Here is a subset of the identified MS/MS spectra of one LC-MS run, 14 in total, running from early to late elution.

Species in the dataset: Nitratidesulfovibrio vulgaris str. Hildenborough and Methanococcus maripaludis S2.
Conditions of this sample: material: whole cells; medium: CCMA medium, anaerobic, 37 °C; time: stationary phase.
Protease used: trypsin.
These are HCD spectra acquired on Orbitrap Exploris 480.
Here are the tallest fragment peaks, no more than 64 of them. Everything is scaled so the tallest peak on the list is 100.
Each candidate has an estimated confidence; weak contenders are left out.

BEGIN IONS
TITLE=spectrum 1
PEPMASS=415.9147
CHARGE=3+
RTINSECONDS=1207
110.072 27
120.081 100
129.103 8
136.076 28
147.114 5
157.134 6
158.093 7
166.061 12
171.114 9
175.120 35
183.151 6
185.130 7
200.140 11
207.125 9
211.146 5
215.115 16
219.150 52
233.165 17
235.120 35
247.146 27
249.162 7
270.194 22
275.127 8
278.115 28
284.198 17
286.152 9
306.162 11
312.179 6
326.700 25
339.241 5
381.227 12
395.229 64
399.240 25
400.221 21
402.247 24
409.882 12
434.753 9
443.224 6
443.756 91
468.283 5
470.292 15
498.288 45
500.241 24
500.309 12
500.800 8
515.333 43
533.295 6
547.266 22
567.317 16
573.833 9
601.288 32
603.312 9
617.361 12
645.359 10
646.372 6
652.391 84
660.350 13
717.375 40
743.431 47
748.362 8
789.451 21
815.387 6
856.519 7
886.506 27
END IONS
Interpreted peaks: 175.120 y(1), 402.247 y(4), 515.333 y(5), 652.391 y(6), 326.700 y(6)²⁺, 789.451 y(7), 395.229 y(7)²⁺, 886.506 y(8), 443.756 y(8)²⁺, 573.833 y(10)²⁺, 247.146 b(2), 158.093 y(1)-NH3, 219.150 a(2), 171.114 internal LG, 183.151 internal LP-CO, 207.125 internal PH-CO, 211.146 internal LP, 235.120 internal PH, 275.127 internal HH, 110.072 Imm-H, 120.081 Imm-F
First choice: VFLPHHLGGLR [99%]
Theoretical neutral mass: 1244.7142 Da
Explained intensity: 52%
Further peaks fit a co-eluting peptide: RLPMFTGMHR (3+, m/z 415.89): 270.194 b(2), 312.179 y(2), 498.288 b(4), 500.241 y(4), 601.288 y(5), 645.359 b(5), 748.362 y(6)

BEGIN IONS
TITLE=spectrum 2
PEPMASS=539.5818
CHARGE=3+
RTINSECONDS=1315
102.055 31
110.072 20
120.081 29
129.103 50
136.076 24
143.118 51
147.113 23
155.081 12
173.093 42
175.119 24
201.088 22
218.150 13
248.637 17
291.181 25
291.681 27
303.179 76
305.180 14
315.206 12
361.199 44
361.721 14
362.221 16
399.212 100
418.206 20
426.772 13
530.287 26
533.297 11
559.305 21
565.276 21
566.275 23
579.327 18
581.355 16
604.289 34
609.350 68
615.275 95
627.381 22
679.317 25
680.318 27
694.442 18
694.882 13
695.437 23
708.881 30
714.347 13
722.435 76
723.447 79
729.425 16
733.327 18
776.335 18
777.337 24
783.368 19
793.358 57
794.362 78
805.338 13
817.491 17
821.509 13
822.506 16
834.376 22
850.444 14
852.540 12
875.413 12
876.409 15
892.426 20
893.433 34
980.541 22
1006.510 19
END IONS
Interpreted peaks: 175.119 y(1), 361.199 y(2), 604.289 y(5), 733.327 y(6), 834.376 y(7), 615.275 b(5), 783.368 b(7), 102.055 Imm-E
First choice: RDDLDPATEGADWR [90%]
Theoretical neutral mass: 1615.7227 Da
Explained intensity: 16%
Further peaks fit a co-eluting peptide: NRQPLLVNNFDQR (3+, m/z 538.62): 303.179 y(2), 399.212 b(3), 418.206 y(3), 565.276 y(4), 609.350 b(5), 679.317 y(5), 722.435 b(6), 793.358 y(6), 892.426 y(7)

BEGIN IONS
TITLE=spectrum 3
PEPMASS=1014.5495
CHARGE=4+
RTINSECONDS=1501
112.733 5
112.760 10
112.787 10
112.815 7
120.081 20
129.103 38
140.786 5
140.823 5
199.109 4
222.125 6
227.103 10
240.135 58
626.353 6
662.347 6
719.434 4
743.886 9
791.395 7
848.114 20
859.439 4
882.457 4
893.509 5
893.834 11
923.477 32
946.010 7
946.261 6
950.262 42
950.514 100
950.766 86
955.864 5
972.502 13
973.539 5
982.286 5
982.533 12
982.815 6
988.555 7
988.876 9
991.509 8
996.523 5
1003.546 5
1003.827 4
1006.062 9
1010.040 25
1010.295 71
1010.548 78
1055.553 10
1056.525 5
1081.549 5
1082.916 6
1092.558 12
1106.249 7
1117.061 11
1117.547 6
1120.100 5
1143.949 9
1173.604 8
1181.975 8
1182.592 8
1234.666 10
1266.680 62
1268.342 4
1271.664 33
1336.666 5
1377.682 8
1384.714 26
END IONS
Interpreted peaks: 662.347 y(6), 791.395 y(7), 991.509 y(9), 1092.558 y(10), 1377.682 y(13), 1055.553 y(20)²⁺, 1106.249 y(30)³⁺, 1143.949 y(31)³⁺, 1266.680 y(35)³⁺, 950.262 y(35)⁴⁺, 982.286 y(36)⁴⁺, 626.353 b(6), 973.539 b(17)²⁺, 893.509 b(24)³⁺, 988.555 b(27)³⁺, 1173.604 y(11)-H2O, 240.135 b(2)-H2O, 1010.040 prec-H2O⁴⁺, 1010.295 prec-NH3⁴⁺, 950.514 y(35)⁴⁺ 13C, 950.766 y(35)⁴⁺ 13C2, 982.533 y(36)⁴⁺ 13C, 1010.548 prec-NH3⁴⁺ 13C
First choice: EKPGTLLATIEREHNKKPIHAGEKGEVTSIETSLEGR [90%]
Theoretical neutral mass: 4054.1447 Da
Explained intensity: 61%

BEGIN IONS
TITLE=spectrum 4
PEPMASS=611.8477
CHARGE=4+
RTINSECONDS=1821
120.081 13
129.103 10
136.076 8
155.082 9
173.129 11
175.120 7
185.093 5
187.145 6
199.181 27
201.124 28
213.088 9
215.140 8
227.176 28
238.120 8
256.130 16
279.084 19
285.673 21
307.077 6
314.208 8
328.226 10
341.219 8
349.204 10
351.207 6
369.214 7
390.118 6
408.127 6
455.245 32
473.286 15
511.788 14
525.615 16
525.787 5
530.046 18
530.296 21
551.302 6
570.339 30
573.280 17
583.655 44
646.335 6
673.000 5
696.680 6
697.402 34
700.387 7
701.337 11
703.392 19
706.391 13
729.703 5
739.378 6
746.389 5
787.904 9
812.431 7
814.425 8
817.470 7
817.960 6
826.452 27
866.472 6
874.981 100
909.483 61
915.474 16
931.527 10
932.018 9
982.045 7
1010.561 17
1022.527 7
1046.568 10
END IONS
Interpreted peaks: 703.392 y(5), 826.452 y(13)²⁺, 551.302 y(13)³⁺, 874.981 y(14)²⁺, 583.655 y(14)³⁺, 931.527 y(15)²⁺, 982.045 y(16)²⁺, 1010.561 y(17)²⁺, 706.391 y(18)³⁺, 530.046 y(18)⁴⁺, 227.176 b(2), 328.226 b(3), 866.472 y(14)-NH3²⁺, 199.181 a(2), 238.120 internal TPG-H2O, 256.130 internal TPG, 369.214 internal LTPG, 530.296 y(18)⁴⁺ 13C
First choice: ILTPGTLPPQIRPIEDKRVWD [90%]
Theoretical neutral mass: 2443.3587 Da
Explained intensity: 41%
Further peaks fit a co-eluting peptide: SLLPDPASLGPR (2+, m/z 611.85): 175.120 y(1), 201.124 b(2), 314.208 b(3), 697.402 y(7), 812.431 y(8), 909.483 y(9)

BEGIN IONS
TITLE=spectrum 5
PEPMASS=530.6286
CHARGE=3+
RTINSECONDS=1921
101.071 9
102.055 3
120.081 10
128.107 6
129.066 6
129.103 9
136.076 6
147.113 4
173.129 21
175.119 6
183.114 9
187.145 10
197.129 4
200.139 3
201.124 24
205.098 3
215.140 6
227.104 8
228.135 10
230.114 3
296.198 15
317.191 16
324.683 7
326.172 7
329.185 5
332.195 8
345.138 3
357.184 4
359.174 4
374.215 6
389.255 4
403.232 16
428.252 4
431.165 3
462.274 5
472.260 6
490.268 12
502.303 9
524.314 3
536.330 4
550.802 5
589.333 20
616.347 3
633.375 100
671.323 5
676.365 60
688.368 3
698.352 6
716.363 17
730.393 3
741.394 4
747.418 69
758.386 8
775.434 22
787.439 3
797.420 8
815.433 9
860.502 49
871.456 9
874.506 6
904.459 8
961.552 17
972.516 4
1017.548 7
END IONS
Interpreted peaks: 147.113 y(1), 332.195 y(3), 403.232 y(4), 502.303 y(5), 589.333 y(6), 676.365 y(7), 775.434 y(8), 874.506 y(9), 550.802 y(11)²⁺, 205.098 b(2), 490.268 b(5), 716.363 b(7), 815.433 b(8), 129.103 y(1)-H2O, 472.260 b(5)-H2O, 698.352 b(7)-H2O, 797.420 b(8)-H2O, 462.274 a(5), 688.368 a(7), 787.439 a(8), 228.135 internal VAG, 326.172 internal PEV, 101.071 Imm-Q, 102.055 Imm-E, 120.081 Imm-F
First choice: FGLTAPEVVSSVAGQK [99%]
Theoretical neutral mass: 1588.8461 Da
Explained intensity: 36%
Further peaks fit a co-eluting peptide: VTINPFTLR (2+, m/z 530.81): 175.119 y(1), 201.124 b(2), 389.255 y(3), 428.252 b(4), 633.375 y(5), 747.418 y(6), 860.502 y(7), 961.552 y(8)

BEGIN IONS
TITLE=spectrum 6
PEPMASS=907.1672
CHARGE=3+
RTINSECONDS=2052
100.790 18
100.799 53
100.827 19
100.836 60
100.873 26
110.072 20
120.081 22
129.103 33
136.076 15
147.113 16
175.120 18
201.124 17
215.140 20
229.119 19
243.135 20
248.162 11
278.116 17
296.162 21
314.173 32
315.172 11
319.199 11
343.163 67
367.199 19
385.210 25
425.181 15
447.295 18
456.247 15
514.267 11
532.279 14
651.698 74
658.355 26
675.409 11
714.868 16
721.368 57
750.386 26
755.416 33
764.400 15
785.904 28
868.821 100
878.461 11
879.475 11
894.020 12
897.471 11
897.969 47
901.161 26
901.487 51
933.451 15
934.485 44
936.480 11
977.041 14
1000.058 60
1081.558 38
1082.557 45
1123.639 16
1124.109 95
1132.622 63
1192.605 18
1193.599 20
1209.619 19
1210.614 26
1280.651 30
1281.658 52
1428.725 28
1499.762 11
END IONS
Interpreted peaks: 175.120 y(1), 721.368 y(7), 933.451 y(9), 764.400 y(14)²⁺, 977.041 y(18)²⁺, 1132.622 y(21)²⁺, 868.821 y(24)³⁺, 229.119 b(2), 343.163 b(3), 456.247 b(4), 894.020 b(16)²⁺, 1000.058 b(18)²⁺, 1124.109 y(21)-NH3²⁺, 201.124 a(2), 901.161 prec-H2O³⁺, 901.487 prec-NH3³⁺
First choice: DLNIPVDIVGRPIVREPDGLAMSSR [90%]
Theoretical neutral mass: 2718.4487 Da
Explained intensity: 35%
Further peaks fit a co-eluting peptide: ELAAFAQFGSDLDKATK (2+, m/z 906.47): 147.113 y(1), 243.135 b(2), 248.162 y(2), 314.173 b(3), 319.199 y(3), 385.210 b(4), 447.295 y(4), 532.279 b(5), 675.409 y(6), 934.485 y(9), 1081.558 y(10), 1209.619 y(11), 1280.651 y(12)

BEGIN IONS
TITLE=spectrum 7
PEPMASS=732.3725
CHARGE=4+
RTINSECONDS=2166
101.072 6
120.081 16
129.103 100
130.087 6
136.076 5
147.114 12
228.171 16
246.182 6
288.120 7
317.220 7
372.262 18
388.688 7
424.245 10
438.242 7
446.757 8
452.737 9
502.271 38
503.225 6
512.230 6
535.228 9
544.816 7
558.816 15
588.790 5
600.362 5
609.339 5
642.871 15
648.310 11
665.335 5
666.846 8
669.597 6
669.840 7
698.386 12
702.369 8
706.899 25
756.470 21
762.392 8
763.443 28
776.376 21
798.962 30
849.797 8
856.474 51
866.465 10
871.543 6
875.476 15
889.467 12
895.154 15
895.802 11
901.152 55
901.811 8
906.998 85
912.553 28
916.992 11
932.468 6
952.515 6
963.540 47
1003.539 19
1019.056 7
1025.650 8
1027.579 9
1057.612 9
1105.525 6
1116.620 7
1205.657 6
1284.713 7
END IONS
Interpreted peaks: 147.114 y(1), 372.262 y(3), 600.362 y(5), 756.470 y(7), 912.553 y(9), 1025.650 y(10), 866.465 y(16)²⁺, 916.992 y(17)²⁺, 952.515 y(18)²⁺, 512.230 b(10)²⁺, 129.103 y(1)-H2O, 130.087 y(1)-NH3, 503.225 b(10)-H2O²⁺, 1105.525 b(22)-H2O²⁺, 120.081 Imm-F, 136.076 Imm-Y
First choice: EGKDGFGFNAATGEYEDLIGVGVIDPKK [90%]
Theoretical neutral mass: 2925.4396 Da
Explained intensity: 26%
Further peaks fit a co-eluting peptide: VKPGHGGEIQLTDALQNLADDRGLLAVK (4+, m/z 732.91): 228.171 b(2), 246.182 y(2), 317.220 y(3), 762.392 b(8), 871.543 y(8), 875.476 b(9), 1003.539 b(10), 1057.612 y(10), 1116.620 b(11)

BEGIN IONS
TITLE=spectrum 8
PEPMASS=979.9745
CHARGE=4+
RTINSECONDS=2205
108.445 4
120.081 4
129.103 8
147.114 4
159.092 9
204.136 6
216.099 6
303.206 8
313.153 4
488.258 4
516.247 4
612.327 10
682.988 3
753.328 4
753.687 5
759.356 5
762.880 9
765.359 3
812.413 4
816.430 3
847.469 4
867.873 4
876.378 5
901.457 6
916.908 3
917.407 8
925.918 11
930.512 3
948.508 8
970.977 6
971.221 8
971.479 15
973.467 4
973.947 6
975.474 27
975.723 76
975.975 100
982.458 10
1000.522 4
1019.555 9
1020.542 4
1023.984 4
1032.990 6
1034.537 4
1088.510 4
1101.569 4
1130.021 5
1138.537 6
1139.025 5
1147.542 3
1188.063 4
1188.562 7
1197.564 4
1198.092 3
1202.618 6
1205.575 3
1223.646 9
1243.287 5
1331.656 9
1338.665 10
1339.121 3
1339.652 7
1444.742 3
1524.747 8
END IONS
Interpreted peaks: 147.114 y(1), 204.136 y(2), 303.206 y(3), 847.469 y(8), 948.508 y(9), 1019.555 y(10), 1223.646 y(12), 612.327 y(12)²⁺, 1338.665 y(13), 1524.747 y(14), 762.880 y(14)²⁺, 812.413 y(15)²⁺, 216.099 b(2), 876.378 b(16)²⁺, 925.918 b(17)²⁺, 982.458 b(18)²⁺, 1032.990 b(19)²⁺, 1147.542 b(21)²⁺, 765.359 b(21)³⁺, 1205.575 b(33)³⁺, 129.103 y(1)-H2O, 930.512 y(9)-H2O, 867.873 b(16)-NH3²⁺, 916.908 b(17)-H2O²⁺, 917.407 b(17)-NH3²⁺, 973.947 b(18)-NH3²⁺, 1023.984 b(19)-H2O²⁺, 1088.510 b(20)-NH3²⁺, 1138.537 b(21)-H2O²⁺, 1139.025 b(21)-NH3²⁺, 1188.063 b(22)-H2O²⁺, 1188.562 b(22)-NH3²⁺, 1339.121 b(24)-NH3²⁺, 975.474 prec-H2O⁴⁺, 975.723 prec-NH3⁴⁺, 120.081 Imm-F, 159.092 Imm-W, 975.975 prec-NH3⁴⁺ 13C
First choice: QSNKDDEFTERGDASAVLTQTVWDGFATSSRVDVGK [90%]
Theoretical neutral mass: 3915.8511 Da
Explained intensity: 76%
Further peaks fit a co-eluting peptide: SIEWIETTVNEGIGQGAR (2+, m/z 980.50): 488.258 y(5), 516.247 b(4), 901.457 y(9), 1000.522 y(10), 1101.569 y(11), 1202.618 y(12), 1331.656 y(13), 1444.742 y(14)

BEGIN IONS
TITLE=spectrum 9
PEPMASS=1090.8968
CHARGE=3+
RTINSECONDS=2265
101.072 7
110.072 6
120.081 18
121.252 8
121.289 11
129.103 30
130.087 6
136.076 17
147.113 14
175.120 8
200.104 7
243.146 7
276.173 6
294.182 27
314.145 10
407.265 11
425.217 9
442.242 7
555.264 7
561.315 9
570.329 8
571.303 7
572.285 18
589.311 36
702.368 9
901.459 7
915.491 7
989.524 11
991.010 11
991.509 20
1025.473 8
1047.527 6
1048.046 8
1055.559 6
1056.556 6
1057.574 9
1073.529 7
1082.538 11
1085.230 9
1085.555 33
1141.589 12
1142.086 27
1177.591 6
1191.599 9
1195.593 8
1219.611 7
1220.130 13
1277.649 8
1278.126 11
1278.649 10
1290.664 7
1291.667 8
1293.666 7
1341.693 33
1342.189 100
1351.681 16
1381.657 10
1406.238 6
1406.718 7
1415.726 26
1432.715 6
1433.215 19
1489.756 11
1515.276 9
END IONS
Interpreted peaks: 147.113 y(1), 294.182 y(2), 407.265 y(3), 570.329 y(4), 991.010 y(19)²⁺, 1047.527 y(20)²⁺, 1141.589 y(22)²⁺, 1219.611 y(24)²⁺, 1341.693 y(26)²⁺, 243.146 b(2), 442.242 b(4), 589.311 b(5), 989.524 b(9), 1177.591 b(11), 1290.664 b(12), 915.491 b(17)²⁺, 1277.649 b(26)²⁺, 1432.715 b(28)²⁺, 129.103 y(1)-H2O, 130.087 y(1)-NH3, 276.173 y(2)-H2O, 1085.555 y(10)-H2O, 1406.718 y(27)-NH3²⁺, 425.217 b(4)-NH3, 571.303 b(5)-H2O, 572.285 b(5)-NH3, 1342.189 b(27)-H2O²⁺, 561.315 a(5), 1085.230 prec-NH3³⁺, 200.104 internal AQ, 314.145 internal NAQ, 101.072 Imm-Q, 120.081 Imm-F, 136.076 Imm-Y, 991.509 y(19)²⁺ 13C, 1142.086 y(22)²⁺ 13C, 1291.667 b(12) 13C, 1433.215 b(28)²⁺ 13C
First choice: KNAQFPFGVGMLPANTRPGSPTGGGNFYIFK [90%]
Theoretical neutral mass: 3269.6444 Da
Explained intensity: 70%

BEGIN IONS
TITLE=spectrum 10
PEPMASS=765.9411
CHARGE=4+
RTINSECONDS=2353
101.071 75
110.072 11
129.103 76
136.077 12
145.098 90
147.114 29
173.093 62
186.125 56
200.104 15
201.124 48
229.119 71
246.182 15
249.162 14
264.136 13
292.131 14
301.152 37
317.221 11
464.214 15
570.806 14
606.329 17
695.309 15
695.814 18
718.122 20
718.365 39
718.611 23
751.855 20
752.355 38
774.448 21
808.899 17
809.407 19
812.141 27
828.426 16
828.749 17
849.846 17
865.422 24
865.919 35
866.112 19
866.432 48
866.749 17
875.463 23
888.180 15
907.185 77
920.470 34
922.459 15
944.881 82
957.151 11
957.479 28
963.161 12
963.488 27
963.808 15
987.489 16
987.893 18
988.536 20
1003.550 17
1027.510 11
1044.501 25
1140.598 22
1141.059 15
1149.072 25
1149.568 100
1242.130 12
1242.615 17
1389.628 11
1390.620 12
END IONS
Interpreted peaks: 875.463 y(8), 1003.550 y(9), 570.806 y(10)²⁺, 774.448 y(20)³⁺, 812.141 y(21)³⁺, 849.846 y(22)³⁺, 888.180 y(23)³⁺, 907.185 y(24)³⁺, 944.881 y(25)³⁺, 987.893 y(26)³⁺, 229.119 b(2), 201.124 a(2), 301.152 internal KDG, 101.071 Imm-Q, 110.072 Imm-H
First choice: VEIGDILLDRPQVFLVLHKDGTTNVLR [90%]
Theoretical neutral mass: 3059.7132 Da
Explained intensity: 31%

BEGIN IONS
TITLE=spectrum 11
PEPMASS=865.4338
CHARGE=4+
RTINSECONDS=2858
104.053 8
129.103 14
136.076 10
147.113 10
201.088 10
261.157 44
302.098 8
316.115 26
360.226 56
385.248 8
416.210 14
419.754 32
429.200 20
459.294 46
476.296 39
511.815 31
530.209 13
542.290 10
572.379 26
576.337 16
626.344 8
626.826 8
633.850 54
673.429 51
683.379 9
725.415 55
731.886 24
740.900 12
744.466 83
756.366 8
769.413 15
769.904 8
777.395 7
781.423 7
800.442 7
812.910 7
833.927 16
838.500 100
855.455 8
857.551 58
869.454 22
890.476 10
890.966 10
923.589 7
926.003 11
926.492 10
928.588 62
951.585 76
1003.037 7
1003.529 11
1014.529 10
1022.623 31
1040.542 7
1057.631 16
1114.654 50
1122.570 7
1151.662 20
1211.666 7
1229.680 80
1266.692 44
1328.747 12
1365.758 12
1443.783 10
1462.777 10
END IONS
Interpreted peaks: 800.442 y(7), 626.826 y(10)²⁺, 1462.777 y(12), 731.886 y(12)²⁺, 781.423 y(13)²⁺, 890.476 y(15)²⁺, 926.003 y(16)²⁺, 1040.542 y(18)²⁺, 1014.529 b(9), 104.053 Imm-M, 136.076 Imm-Y
First choice: DALLKESEQMAYNDAAFVPLHWEPLSWAAR [90%]
Theoretical neutral mass: 3457.6765 Da
Explained intensity: 7%
Further peaks fit a co-eluting peptide: MQRPLVIIAEDVDGEALATLVVNK (3+, m/z 865.48): 147.113 y(1), 261.157 y(2), 360.226 y(3), 416.210 b(3), 673.429 y(6), 744.466 y(7), 857.551 y(8), 928.588 y(9), 1114.654 y(11), 1443.783 y(14)

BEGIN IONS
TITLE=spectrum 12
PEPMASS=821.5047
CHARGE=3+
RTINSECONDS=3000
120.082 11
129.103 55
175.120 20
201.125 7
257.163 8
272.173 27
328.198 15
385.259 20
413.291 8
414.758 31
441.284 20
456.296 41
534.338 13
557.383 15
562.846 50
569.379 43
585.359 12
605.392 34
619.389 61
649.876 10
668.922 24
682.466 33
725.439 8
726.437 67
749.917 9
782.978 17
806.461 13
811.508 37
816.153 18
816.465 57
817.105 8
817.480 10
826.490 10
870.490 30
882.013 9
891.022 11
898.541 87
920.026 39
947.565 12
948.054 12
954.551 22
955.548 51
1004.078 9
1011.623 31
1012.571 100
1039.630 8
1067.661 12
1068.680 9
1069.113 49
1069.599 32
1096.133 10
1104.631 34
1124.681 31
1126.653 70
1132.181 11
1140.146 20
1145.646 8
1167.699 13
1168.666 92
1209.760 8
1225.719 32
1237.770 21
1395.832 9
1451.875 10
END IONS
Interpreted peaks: 175.120 y(1), 272.173 y(2), 385.259 y(3), 456.296 y(4), 569.379 y(5), 682.466 y(6), 811.508 y(7), 898.541 y(8), 1011.623 y(9), 1126.653 y(10), 1225.719 y(11), 1395.832 y(13), 1132.181 y(21)²⁺, 1167.699 y(22)²⁺, 1067.661 b(10), 534.338 b(10)²⁺, 1124.681 b(11), 562.846 b(11)²⁺, 1237.770 b(12), 619.389 b(12)²⁺, 668.922 b(13)²⁺, 1451.875 b(14), 726.437 b(14)²⁺, 782.978 b(15)²⁺, 826.490 b(16)²⁺, 891.022 b(17)²⁺, 947.565 b(18)²⁺, 1039.630 b(20)²⁺, 817.480 b(16)-H2O²⁺, 882.013 b(17)-H2O²⁺, 201.125 internal VT
First choice: KAVTLRGEVLGIVDLSELLALPR [99%]
Theoretical neutral mass: 2461.4632 Da
Explained intensity: 50%
Further peaks fit a co-eluting peptide: KGAALNAVQIAEELIDRDLVAVR (3+, m/z 822.14): 257.163 b(3), 328.198 b(4), 441.284 b(5), 557.383 y(5), 725.439 b(8)

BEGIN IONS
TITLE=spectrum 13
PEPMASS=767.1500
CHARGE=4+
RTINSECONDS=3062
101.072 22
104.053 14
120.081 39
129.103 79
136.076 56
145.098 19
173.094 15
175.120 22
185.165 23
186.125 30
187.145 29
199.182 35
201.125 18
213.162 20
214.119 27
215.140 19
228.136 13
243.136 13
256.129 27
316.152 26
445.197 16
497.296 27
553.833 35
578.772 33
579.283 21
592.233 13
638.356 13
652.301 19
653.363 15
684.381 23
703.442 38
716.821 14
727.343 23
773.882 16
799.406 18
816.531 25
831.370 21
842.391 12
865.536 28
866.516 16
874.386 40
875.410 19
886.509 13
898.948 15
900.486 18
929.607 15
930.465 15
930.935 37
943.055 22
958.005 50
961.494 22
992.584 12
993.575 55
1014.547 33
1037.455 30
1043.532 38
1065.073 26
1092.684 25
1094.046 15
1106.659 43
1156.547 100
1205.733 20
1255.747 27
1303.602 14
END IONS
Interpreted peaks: 175.120 y(1), 684.381 y(6), 799.406 y(7), 1156.547 y(10), 578.772 y(10)²⁺, 1303.602 y(11), 652.301 y(11)²⁺, 716.821 y(12)²⁺, 874.386 y(15)²⁺, 930.935 y(16)²⁺, 653.363 b(6), 993.575 b(9), 497.296 b(9)²⁺, 1106.659 b(10), 553.833 b(10)²⁺, 1205.733 b(11), 186.125 y(3)-H2O²⁺, 842.391 y(15)-CH4SO²⁺, 316.152 internal ISD, 445.197 internal SDIE, 638.356 internal PVNDIV, 101.072 Imm-Q, 104.053 Imm-M
First choice: KVPVNDIVQLVISDIEM[+15.9949]PEMDGHTLTR [90%]
Theoretical neutral mass: 3064.5573 Da
Explained intensity: 39%

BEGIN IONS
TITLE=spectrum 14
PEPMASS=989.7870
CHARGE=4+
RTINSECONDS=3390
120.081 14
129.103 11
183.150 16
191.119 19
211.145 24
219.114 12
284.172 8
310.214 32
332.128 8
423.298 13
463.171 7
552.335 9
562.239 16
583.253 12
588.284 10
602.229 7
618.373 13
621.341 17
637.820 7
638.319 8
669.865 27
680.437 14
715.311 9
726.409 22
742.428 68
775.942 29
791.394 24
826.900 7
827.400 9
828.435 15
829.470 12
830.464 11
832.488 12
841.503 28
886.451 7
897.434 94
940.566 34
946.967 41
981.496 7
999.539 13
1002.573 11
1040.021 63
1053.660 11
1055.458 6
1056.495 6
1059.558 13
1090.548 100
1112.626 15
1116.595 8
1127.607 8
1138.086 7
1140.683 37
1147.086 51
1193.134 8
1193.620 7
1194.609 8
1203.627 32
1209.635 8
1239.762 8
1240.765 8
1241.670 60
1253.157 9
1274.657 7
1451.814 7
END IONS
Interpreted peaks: 618.373 y(5), 1002.573 y(9), 791.394 y(14)²⁺, 897.434 y(16)²⁺, 946.967 y(17)²⁺, 1040.021 y(19)²⁺, 1090.548 y(20)²⁺, 1147.086 y(21)²⁺, 1203.627 y(22)²⁺, 1253.157 y(23)²⁺, 332.128 b(3), 463.171 b(4), 562.239 b(5), 886.451 b(8), 999.539 b(9), 1112.626 b(10), 1241.670 b(11), 621.341 b(11)²⁺, 669.865 b(12)²⁺, 1451.814 b(13), 726.409 b(13)²⁺, 775.942 b(14)²⁺, 832.488 b(15)²⁺, 1138.086 y(21)-H2O²⁺, 183.150 internal PL-CO, 211.145 internal PL, 310.214 internal PVL, 423.298 internal PVLL, 120.081 Imm-F
First choice: AMEMVKPVLLEPLVLLTVSVPDEFMGDVIGDLSSRR [99%]
Theoretical neutral mass: 3955.0873 Da
Explained intensity: 63%